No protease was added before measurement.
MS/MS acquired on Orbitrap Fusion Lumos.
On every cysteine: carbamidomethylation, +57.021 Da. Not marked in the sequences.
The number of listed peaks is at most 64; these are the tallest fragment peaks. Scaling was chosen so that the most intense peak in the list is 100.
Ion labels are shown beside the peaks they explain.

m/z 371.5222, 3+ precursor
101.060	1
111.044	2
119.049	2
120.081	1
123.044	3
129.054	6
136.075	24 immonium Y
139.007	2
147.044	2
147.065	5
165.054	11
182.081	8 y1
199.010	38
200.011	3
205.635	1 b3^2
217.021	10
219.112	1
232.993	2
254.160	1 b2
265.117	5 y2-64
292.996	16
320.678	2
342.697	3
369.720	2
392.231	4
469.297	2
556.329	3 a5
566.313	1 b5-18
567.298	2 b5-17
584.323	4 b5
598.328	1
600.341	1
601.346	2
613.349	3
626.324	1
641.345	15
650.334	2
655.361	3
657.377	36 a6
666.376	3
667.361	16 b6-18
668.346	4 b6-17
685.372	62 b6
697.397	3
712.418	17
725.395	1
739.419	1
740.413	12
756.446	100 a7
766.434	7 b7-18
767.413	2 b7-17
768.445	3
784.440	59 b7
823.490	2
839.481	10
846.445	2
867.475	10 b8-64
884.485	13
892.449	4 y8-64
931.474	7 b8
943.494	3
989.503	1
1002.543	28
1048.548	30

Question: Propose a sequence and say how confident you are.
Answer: RPRSSTVM[Oxidation]Y (confident)